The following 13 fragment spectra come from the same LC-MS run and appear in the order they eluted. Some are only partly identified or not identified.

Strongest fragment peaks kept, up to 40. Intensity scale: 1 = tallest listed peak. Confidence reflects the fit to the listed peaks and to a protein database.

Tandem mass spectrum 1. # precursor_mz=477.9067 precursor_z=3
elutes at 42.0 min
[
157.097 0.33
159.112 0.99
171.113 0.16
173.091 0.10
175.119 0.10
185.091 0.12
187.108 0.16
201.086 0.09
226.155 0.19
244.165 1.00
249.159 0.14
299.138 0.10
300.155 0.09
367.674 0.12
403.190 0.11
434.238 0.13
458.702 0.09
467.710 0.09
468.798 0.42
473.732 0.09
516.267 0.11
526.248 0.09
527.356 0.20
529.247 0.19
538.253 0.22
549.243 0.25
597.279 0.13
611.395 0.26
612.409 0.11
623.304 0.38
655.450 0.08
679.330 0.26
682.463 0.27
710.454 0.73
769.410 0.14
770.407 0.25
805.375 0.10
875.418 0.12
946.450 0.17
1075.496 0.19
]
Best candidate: SVGIEADDDRLNK (leaning)
Neutral mass: 1430.698 Da
Fragment matches:
[
157.097 0.33 = ?
159.112 0.99 = a2
171.113 0.16 = ?
173.091 0.10 = ?
175.119 0.10 = ?
185.091 0.12 = ?
187.108 0.16 = b2
201.086 0.09 = ?
226.155 0.19 = ?
244.165 1.00 = ?
249.159 0.14 = ?
299.138 0.10 = ?
300.155 0.09 = internal GIE
367.674 0.12 = ?
403.190 0.11 = ?
434.238 0.13 = ?
458.702 0.09 = ?
467.710 0.09 = ?
468.798 0.42 = ?
473.732 0.09 = y8++
516.267 0.11 = ?
526.248 0.09 = ?
527.356 0.20 = ?
529.247 0.19 = y9-H2O++
538.253 0.22 = y9++
549.243 0.25 = ?
597.279 0.13 = ?
611.395 0.26 = ?
612.409 0.11 = ?
623.304 0.38 = y11++
655.450 0.08 = ?
679.330 0.26 = ?
682.463 0.27 = ?
710.454 0.73 = ?
769.410 0.14 = ?
770.407 0.25 = ?
805.375 0.10 = ?
875.418 0.12 = y7
946.450 0.17 = y8
1075.496 0.19 = y9
]

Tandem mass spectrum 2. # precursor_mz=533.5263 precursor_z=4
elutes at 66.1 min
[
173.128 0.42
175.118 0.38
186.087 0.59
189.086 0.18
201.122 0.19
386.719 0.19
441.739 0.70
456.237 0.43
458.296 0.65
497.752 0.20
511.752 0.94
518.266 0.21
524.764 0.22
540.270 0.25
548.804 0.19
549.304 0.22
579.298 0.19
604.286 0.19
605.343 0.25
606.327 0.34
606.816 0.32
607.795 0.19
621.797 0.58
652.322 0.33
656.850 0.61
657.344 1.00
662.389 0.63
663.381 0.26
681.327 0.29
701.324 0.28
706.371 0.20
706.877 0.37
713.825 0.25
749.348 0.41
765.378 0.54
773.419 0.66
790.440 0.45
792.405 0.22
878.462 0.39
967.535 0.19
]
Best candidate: ADKHQSLGGQYGVQGFPTIK (fairly confident)
Organism: Cricetulus griseus; Neutral mass: 2130.076 Da; Peptide ends: one end was not made by the enzyme; Order not fixed by the main ion series: A1-K3, H4-Q10, Y11-G12, G15-F16, P17-K20
Fragment matches:
[
173.128 0.42 = ?
175.118 0.38 = ?
186.087 0.59 = ?
189.086 0.18 = ?
201.122 0.19 = ?
386.719 0.19 = y7-H2O++
441.739 0.70 = ?
456.237 0.43 = ?
458.296 0.65 = y4
497.752 0.20 = ?
511.752 0.94 = b10++
518.266 0.21 = ?
524.764 0.22 = ?
540.270 0.25 = ?
548.804 0.19 = ?
549.304 0.22 = ?
579.298 0.19 = ?
604.286 0.19 = ?
605.343 0.25 = ?
606.327 0.34 = y17+++
606.816 0.32 = ?
607.795 0.19 = ?
621.797 0.58 = b12++
652.322 0.33 = ?
656.850 0.61 = ?
657.344 1.00 = ?
662.389 0.63 = y6
663.381 0.26 = ?
681.327 0.29 = ?
701.324 0.28 = ?
706.371 0.20 = ?
706.877 0.37 = ?
713.825 0.25 = ?
749.348 0.41 = ?
765.378 0.54 = ?
773.419 0.66 = y7-NH3
790.440 0.45 = y7
792.405 0.22 = ?
878.462 0.39 = ?
967.535 0.19 = ?
]

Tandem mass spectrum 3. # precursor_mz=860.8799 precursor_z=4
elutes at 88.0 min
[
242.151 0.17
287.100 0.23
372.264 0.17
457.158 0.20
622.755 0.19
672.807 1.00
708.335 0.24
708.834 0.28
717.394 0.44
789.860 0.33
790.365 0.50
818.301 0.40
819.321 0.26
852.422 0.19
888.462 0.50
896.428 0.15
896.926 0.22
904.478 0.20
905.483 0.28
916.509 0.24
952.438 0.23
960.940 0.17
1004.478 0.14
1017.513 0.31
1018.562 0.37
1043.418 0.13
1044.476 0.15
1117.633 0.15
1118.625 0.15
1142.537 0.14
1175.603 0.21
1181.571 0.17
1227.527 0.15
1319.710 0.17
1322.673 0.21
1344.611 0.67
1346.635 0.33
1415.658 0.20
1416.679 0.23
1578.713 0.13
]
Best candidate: AHFTMDDPAGNSYLQN[Deamidated]VYAPEDDPEMKVER (tentative) or AHFTMDDPAGNSYLQ[Deamidated]NVYAPEDDPEMKVER (tentative)
Neutral mass: 3439.490 Da
Fragment matches (top candidate):
[
242.151 0.17 = internal LQ
287.100 0.23 = ?
372.264 0.17 = ?
457.158 0.20 = internal PEDD
622.755 0.19 = b12++
672.807 1.00 = y11++
708.335 0.24 = y12++
708.834 0.28 = y12++ isotope
717.394 0.44 = ?
789.860 0.33 = y13++
790.365 0.50 = y13++ isotope
818.301 0.40 = b7
819.321 0.26 = ?
852.422 0.19 = ?
888.462 0.50 = y7
896.428 0.15 = ?
896.926 0.22 = ?
904.478 0.20 = ?
905.483 0.28 = ?
916.509 0.24 = ?
952.438 0.23 = y16-NH3++
960.940 0.17 = y16++
1004.478 0.14 = ?
1017.513 0.31 = ?
1018.562 0.37 = ?
1043.418 0.13 = b10
1044.476 0.15 = ?
1117.633 0.15 = ?
1118.625 0.15 = ?
1142.537 0.14 = y19++
1175.603 0.21 = ?
1181.571 0.17 = ?
1227.527 0.15 = ?
1319.710 0.17 = ?
1322.673 0.21 = ?
1344.611 0.67 = y11
1346.635 0.33 = ?
1415.658 0.20 = y12
1416.679 0.23 = ?
1578.713 0.13 = y13
]

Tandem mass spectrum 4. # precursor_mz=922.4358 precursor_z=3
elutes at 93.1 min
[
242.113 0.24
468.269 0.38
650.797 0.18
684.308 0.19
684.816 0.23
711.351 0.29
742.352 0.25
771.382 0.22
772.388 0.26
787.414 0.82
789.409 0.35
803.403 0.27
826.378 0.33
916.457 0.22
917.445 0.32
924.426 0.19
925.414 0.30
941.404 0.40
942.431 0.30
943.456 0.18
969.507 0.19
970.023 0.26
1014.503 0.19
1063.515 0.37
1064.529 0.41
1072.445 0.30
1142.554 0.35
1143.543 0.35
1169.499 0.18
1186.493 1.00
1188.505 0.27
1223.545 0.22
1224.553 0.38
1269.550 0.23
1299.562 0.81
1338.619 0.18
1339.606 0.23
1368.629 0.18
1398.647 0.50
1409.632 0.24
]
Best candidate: AYHEQLTVAEITNAC[Carbamidomethyl]FEPANQMVK isolated at M+1 (leaning) or AYHEQLTVAEITN[Deamidated]AC[Carbamidomethyl]FEPANQMVK (doubtful) or AYHEQ[Deamidated]LTVAEITNAC[Carbamidomethyl]FEPANQMVK (doubtful)
Neutral mass: 2764.286 Da (M+1 peak)
Fragment matches (top candidate):
[
242.113 0.24 = ?
468.269 0.38 = ?
650.797 0.18 = ?
684.308 0.19 = ?
684.816 0.23 = ?
711.351 0.29 = ?
742.352 0.25 = b6
771.382 0.22 = b14++
772.388 0.26 = ?
787.414 0.82 = y7
789.409 0.35 = ?
803.403 0.27 = ?
826.378 0.33 = b7-NH3
916.457 0.22 = y8
917.445 0.32 = ?
924.426 0.19 = ?
925.414 0.30 = ?
941.404 0.40 = ?
942.431 0.30 = ?
943.456 0.18 = ?
969.507 0.19 = ?
970.023 0.26 = ?
1014.503 0.19 = ?
1063.515 0.37 = y9
1064.529 0.41 = ?
1072.445 0.30 = ?
1142.554 0.35 = b10
1143.543 0.35 = ?
1169.499 0.18 = ?
1186.493 1.00 = ?
1188.505 0.27 = ?
1223.545 0.22 = y10
1224.553 0.38 = y10 isotope
1269.550 0.23 = ?
1299.562 0.81 = ?
1338.619 0.18 = y23-NH3++
1339.606 0.23 = ?
1368.629 0.18 = ?
1398.647 0.50 = ?
1409.632 0.24 = ?
]

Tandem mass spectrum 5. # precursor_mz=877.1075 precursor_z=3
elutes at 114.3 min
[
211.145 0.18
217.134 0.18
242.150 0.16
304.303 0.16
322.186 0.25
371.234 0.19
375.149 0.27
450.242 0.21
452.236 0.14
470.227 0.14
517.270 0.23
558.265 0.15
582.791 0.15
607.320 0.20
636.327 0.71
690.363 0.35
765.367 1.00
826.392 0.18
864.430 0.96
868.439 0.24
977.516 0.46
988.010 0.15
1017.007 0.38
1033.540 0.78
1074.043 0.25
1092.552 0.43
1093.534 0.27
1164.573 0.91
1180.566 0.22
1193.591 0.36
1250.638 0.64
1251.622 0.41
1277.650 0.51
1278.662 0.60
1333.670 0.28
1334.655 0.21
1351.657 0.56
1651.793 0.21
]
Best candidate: LQVEHPVTEMITGTDLVEWQFR isolated at M+1 (confident)
Neutral mass: 2628.301 Da (M+1 peak); Order not fixed by the main ion series: L1-Q2, V3-H5, P6-E9, F21-R22
Fragment matches:
[
211.145 0.18 = ?
217.134 0.18 = ?
242.150 0.16 = b2
304.303 0.16 = ?
322.186 0.25 = y2
371.234 0.19 = ?
375.149 0.27 = internal TGTD
450.242 0.21 = y3
452.236 0.14 = ?
470.227 0.14 = ?
517.270 0.23 = b9++
558.265 0.15 = ?
582.791 0.15 = b10++
607.320 0.20 = b5
636.327 0.71 = y4
690.363 0.35 = ?
765.367 1.00 = y5
826.392 0.18 = b15++
864.430 0.96 = y6
868.439 0.24 = ?
977.516 0.46 = y7
988.010 0.15 = b18-H2O++
1017.007 0.38 = ?
1033.540 0.78 = b9
1074.043 0.25 = ?
1092.552 0.43 = y8
1093.534 0.27 = ?
1164.573 0.91 = b10
1180.566 0.22 = ?
1193.591 0.36 = y9
1250.638 0.64 = y10
1251.622 0.41 = ?
1277.650 0.51 = b11
1278.662 0.60 = b11 isotope
1333.670 0.28 = y11-H2O
1334.655 0.21 = y11-NH3
1351.657 0.56 = y11
1651.793 0.21 = b15
]

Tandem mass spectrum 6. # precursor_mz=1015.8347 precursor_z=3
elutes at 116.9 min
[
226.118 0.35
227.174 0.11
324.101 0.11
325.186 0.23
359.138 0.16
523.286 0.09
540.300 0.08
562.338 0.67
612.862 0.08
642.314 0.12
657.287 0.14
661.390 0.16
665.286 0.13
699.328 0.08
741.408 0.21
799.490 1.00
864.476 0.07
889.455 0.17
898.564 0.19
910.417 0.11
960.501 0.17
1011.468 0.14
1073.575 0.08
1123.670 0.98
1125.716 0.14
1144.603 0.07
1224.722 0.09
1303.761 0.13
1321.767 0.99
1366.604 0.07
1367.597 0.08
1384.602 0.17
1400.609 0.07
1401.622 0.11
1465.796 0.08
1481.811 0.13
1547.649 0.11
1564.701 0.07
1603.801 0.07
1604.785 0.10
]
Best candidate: LLDGDQGPNTGGM[Oxidation]GAYC[Carbamidomethyl]PTPQVPTDLLLK isolated at M+1 (fairly confident)
Neutral mass: 3044.482 Da (M+1 peak); Order not fixed by the main ion series: D3-Q6, P8-N9, G11-A15, P20-Q21, P23-K29
Fragment matches:
[
226.118 0.35 = internal PQ
227.174 0.11 = b2
324.101 0.11 = internal YC[Carbamidomethyl]
325.186 0.23 = internal PQV
359.138 0.16 = internal C[Carbamidomethyl]PT
523.286 0.09 = internal PTPQV
540.300 0.08 = internal PTDLL
562.338 0.67 = y10++
612.862 0.08 = y11++
642.314 0.12 = b6
657.287 0.14 = ?
661.390 0.16 = y12++
665.286 0.13 = ?
699.328 0.08 = b7
741.408 0.21 = y13++
799.490 1.00 = y7
864.476 0.07 = ?
889.455 0.17 = ?
898.564 0.19 = y8
910.417 0.11 = b9
960.501 0.17 = ?
1011.468 0.14 = b10
1073.575 0.08 = ?
1123.670 0.98 = y10
1125.716 0.14 = ?
1144.603 0.07 = ?
1224.722 0.09 = y11
1303.761 0.13 = y12-H2O
1321.767 0.99 = y12
1366.604 0.07 = ?
1367.597 0.08 = ?
1384.602 0.17 = ?
1400.609 0.07 = b15
1401.622 0.11 = b15 isotope
1465.796 0.08 = ?
1481.811 0.13 = y13
1547.649 0.11 = ?
1564.701 0.07 = ?
1603.801 0.07 = ?
1604.785 0.10 = ?
]

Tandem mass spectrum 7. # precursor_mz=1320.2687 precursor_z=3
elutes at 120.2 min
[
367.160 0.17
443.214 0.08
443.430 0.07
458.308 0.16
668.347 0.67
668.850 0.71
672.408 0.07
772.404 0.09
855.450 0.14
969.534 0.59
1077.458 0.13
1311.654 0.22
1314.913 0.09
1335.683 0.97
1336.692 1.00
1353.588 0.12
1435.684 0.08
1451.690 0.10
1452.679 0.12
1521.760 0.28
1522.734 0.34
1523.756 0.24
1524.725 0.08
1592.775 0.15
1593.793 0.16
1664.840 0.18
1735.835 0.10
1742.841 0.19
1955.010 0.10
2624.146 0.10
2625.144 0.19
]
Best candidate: VDIDEFDEN[Deamidated]KFVDEQEEAAAAAGEPGPDPAEVDGLLR (leaning)
Neutral mass: 3957.784 Da
Fragment matches:
[
367.160 0.17 = internal PGPD
443.214 0.08 = b4
443.430 0.07 = ?
458.308 0.16 = y4
668.347 0.67 = y13++
668.850 0.71 = y13++ isotope
672.408 0.07 = y6
772.404 0.09 = ?
855.450 0.14 = y8-NH3
969.534 0.59 = y9
1077.458 0.13 = b18++
1311.654 0.22 = ?
1314.913 0.09 = ?
1335.683 0.97 = y13
1336.692 1.00 = y13 isotope
1353.588 0.12 = b11
1435.684 0.08 = ?
1451.690 0.10 = ?
1452.679 0.12 = b12
1521.760 0.28 = y15
1522.734 0.34 = ?
1523.756 0.24 = ?
1524.725 0.08 = ?
1592.775 0.15 = y16
1593.793 0.16 = ?
1664.840 0.18 = ?
1735.835 0.10 = ?
1742.841 0.19 = ?
1955.010 0.10 = ?
2624.146 0.10 = b24
2625.144 0.19 = b24 isotope
]

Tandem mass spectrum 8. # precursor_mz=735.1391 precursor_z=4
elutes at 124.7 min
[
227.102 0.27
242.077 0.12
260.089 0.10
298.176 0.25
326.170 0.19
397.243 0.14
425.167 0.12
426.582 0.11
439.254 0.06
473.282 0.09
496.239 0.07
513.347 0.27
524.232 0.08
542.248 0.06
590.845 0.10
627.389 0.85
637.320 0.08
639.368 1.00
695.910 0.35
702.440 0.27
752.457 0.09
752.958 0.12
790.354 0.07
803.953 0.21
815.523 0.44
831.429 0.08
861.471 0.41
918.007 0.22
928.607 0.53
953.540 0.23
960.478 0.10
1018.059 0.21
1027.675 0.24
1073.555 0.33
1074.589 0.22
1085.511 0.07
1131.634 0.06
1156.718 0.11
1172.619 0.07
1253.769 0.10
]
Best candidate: DGSASGTTLLEALDCILPPTRPTDKPLR (fairly confident)
Neutral mass: 2936.527 Da; Order not fixed by the main ion series: D1-S3, A4-L9, P19-D24, K25-R28
Fragment matches:
[
227.102 0.27 = ?
242.077 0.12 = b3-H2O
260.089 0.10 = b3
298.176 0.25 = ?
326.170 0.19 = ?
397.243 0.14 = ?
425.167 0.12 = ?
426.582 0.11 = y11+++
439.254 0.06 = ?
473.282 0.09 = ?
496.239 0.07 = ?
513.347 0.27 = y4
524.232 0.08 = ?
542.248 0.06 = ?
590.845 0.10 = y10++
627.389 0.85 = ?
637.320 0.08 = ?
639.368 1.00 = y11++
695.910 0.35 = y12++
702.440 0.27 = ?
752.457 0.09 = y13++
752.958 0.12 = y13++ isotope
790.354 0.07 = b9
803.953 0.21 = y14++
815.523 0.44 = ?
831.429 0.08 = ?
861.471 0.41 = y15++
918.007 0.22 = y16++
928.607 0.53 = ?
953.540 0.23 = y17++
960.478 0.10 = ?
1018.059 0.21 = y18++
1027.675 0.24 = ?
1073.555 0.33 = ?
1074.589 0.22 = y19++
1085.511 0.07 = b12-H2O
1131.634 0.06 = ?
1156.718 0.11 = ?
1172.619 0.07 = ?
1253.769 0.10 = ?
]

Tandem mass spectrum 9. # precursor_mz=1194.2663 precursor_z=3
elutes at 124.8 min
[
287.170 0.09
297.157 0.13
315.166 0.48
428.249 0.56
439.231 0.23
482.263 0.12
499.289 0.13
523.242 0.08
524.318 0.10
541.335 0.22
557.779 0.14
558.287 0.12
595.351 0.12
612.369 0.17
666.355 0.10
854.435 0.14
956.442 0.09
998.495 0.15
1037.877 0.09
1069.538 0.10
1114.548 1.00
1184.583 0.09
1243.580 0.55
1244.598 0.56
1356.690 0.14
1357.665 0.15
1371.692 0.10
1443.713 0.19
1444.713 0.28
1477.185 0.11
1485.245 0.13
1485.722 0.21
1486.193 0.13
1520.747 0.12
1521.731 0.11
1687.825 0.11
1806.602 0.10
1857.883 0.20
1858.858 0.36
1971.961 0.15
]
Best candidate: NSLLIAPMPTASTAQILGN[Deamidated]NESIEPYTSNIYTR (tentative) or NSLLIAPMPTASTAQILGNN[Deamidated]ESIEPYTSNIYTR (doubtful)
The site of the modification is ambiguous.
Neutral mass: 3579.777 Da
Fragment matches (top candidate):
[
287.170 0.09 = a3
297.157 0.13 = b3-H2O
315.166 0.48 = b3
428.249 0.56 = b4
439.231 0.23 = y3
482.263 0.12 = ?
499.289 0.13 = ?
523.242 0.08 = ?
524.318 0.10 = b5-NH3
541.335 0.22 = b5
557.779 0.14 = y9++
558.287 0.12 = ?
595.351 0.12 = b6-NH3
612.369 0.17 = b6
666.355 0.10 = y5
854.435 0.14 = y7
956.442 0.09 = ?
998.495 0.15 = ?
1037.877 0.09 = ?
1069.538 0.10 = ?
1114.548 1.00 = y9
1184.583 0.09 = y21-NH3++
1243.580 0.55 = y10
1244.598 0.56 = ?
1356.690 0.14 = y11
1357.665 0.15 = ?
1371.692 0.10 = ?
1443.713 0.19 = y12
1444.713 0.28 = y12 isotope
1477.185 0.11 = ?
1485.245 0.13 = ?
1485.722 0.21 = ?
1486.193 0.13 = ?
1520.747 0.12 = y28++
1521.731 0.11 = ?
1687.825 0.11 = ?
1806.602 0.10 = ?
1857.883 0.20 = ?
1858.858 0.36 = y16
1971.961 0.15 = y17
]

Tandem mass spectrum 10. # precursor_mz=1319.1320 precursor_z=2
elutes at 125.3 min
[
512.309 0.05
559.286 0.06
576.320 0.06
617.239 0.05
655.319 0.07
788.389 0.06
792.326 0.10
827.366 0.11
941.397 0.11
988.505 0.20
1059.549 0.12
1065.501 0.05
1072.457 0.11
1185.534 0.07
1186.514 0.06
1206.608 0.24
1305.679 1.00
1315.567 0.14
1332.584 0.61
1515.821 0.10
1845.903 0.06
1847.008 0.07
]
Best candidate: KIGYNPDTVAFVPISGWNGDNMLE (fairly confident)
Neutral mass: 2636.249 Da; Peptide ends: one end was not made by the enzyme; Order not fixed by the main ion series: K1-N5, P6-D7, T8-V9, P13-I14, S15-W17, N18-E24
Fragment matches:
[
512.309 0.05 = ?
559.286 0.06 = b5-NH3
576.320 0.06 = b5
617.239 0.05 = ?
655.319 0.07 = internal PISGWN
788.389 0.06 = b7
792.326 0.10 = y7
827.366 0.11 = ?
941.397 0.11 = ?
988.505 0.20 = b9
1059.549 0.12 = b10
1065.501 0.05 = ?
1072.457 0.11 = ?
1185.534 0.07 = ?
1186.514 0.06 = ?
1206.608 0.24 = b11
1305.679 1.00 = b12
1315.567 0.14 = y12-NH3
1332.584 0.61 = y12
1515.821 0.10 = b14
1845.903 0.06 = ?
1847.008 0.07 = ?
]

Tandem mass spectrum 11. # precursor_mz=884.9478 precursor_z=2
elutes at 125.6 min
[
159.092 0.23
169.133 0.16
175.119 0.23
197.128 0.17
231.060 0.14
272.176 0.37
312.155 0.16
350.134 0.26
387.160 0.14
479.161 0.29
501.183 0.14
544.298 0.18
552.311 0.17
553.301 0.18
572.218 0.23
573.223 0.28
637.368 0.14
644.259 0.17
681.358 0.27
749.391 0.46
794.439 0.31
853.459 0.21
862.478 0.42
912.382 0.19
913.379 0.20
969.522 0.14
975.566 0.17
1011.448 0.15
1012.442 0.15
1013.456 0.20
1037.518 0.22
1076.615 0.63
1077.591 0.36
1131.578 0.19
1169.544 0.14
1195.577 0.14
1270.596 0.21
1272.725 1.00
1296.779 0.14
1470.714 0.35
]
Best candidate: EYGM[Oxidation]PVTLIGEAVFAR (fairly confident)
Neutral mass: 1767.881 Da; Peptide ends: one end was not made by the enzyme; Order not fixed by the main ion series: E1-G3, P5-V6, G10-A15
Fragment matches:
[
159.092 0.23 = ?
169.133 0.16 = ?
175.119 0.23 = y1
197.128 0.17 = ?
231.060 0.14 = ?
272.176 0.37 = ?
312.155 0.16 = ?
350.134 0.26 = b3
387.160 0.14 = ?
479.161 0.29 = b4-H2O
501.183 0.14 = ?
544.298 0.18 = ?
552.311 0.17 = ?
553.301 0.18 = ?
572.218 0.23 = ?
573.223 0.28 = ?
637.368 0.14 = ?
644.259 0.17 = ?
681.358 0.27 = ?
749.391 0.46 = y7
794.439 0.31 = ?
853.459 0.21 = ?
862.478 0.42 = y8
912.382 0.19 = ?
913.379 0.20 = ?
969.522 0.14 = ?
975.566 0.17 = y9
1011.448 0.15 = ?
1012.442 0.15 = ?
1013.456 0.20 = ?
1037.518 0.22 = ?
1076.615 0.63 = y10
1077.591 0.36 = ?
1131.578 0.19 = ?
1169.544 0.14 = ?
1195.577 0.14 = ?
1270.596 0.21 = ?
1272.725 1.00 = y12
1296.779 0.14 = ?
1470.714 0.35 = ?
]

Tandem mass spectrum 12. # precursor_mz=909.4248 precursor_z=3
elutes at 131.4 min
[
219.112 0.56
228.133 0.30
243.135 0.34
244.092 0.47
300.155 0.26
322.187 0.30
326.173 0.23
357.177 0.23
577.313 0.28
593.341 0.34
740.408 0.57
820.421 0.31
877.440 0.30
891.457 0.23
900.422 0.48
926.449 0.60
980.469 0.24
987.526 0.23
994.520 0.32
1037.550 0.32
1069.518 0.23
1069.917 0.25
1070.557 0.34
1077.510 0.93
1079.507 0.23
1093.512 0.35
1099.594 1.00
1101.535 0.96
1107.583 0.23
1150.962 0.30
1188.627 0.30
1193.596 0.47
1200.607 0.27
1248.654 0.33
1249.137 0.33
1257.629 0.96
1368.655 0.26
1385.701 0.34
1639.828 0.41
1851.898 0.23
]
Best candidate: unidentified
Neutral mass: 2725.253 Da

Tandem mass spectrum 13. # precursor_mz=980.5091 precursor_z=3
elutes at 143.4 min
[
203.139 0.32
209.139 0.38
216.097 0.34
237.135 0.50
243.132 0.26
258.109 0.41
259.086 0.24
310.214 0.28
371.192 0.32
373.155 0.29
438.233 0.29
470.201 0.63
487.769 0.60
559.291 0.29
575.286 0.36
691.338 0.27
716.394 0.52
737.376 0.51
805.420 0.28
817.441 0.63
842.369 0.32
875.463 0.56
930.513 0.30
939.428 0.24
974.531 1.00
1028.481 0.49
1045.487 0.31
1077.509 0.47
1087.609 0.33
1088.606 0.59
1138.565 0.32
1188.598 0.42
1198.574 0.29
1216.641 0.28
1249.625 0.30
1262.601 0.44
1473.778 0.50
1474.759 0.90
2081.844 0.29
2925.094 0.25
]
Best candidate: HVPEEVLAVLEQEP[Oxidation]IVLPAWDPMGALA (tentative) or HVPEEVLAVLEQEPIVLPAWDPM[Oxidation]GALA (tentative)
The site of the modification is ambiguous.
Neutral mass: 2938.505 Da
Fragment matches (top candidate):
[
203.139 0.32 = y2
209.139 0.38 = a2
216.097 0.34 = ?
237.135 0.50 = b2
243.132 0.26 = ?
258.109 0.41 = ?
259.086 0.24 = ?
310.214 0.28 = internal VLP
371.192 0.32 = internal LEQ
373.155 0.29 = ?
438.233 0.29 = b8++
470.201 0.63 = internal PAWD
487.769 0.60 = b9++
559.291 0.29 = y6
575.286 0.36 = ?
691.338 0.27 = b6
716.394 0.52 = ?
737.376 0.51 = b13++
805.420 0.28 = ?
817.441 0.63 = ?
842.369 0.32 = ?
875.463 0.56 = b8
930.513 0.30 = ?
939.428 0.24 = ?
974.531 1.00 = b9
1028.481 0.49 = y10
1045.487 0.31 = ?
1077.509 0.47 = ?
1087.609 0.33 = b10
1088.606 0.59 = ?
1138.565 0.32 = ?
1188.598 0.42 = ?
1198.574 0.29 = ?
1216.641 0.28 = b11
1249.625 0.30 = ?
1262.601 0.44 = ?
1473.778 0.50 = b13
1474.759 0.90 = ?
2081.844 0.29 = ?
2925.094 0.25 = ?
]

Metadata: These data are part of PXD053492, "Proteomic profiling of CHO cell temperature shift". Sample origin: Cricetulus griseus. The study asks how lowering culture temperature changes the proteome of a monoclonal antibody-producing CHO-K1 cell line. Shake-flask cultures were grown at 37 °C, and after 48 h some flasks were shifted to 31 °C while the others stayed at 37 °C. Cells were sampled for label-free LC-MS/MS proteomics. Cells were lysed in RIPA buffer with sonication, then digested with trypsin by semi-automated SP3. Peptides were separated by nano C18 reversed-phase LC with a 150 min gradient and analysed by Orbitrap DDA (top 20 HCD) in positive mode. The sample: strain: CHO-K1 (monoclonal antibody producing); material: cells; medium: SFM-II; treatment: 37 °C (no shift). Proteins were cut into peptides with trypsin. Data were collected with HCD fragmentation on Orbitrap Eclipse.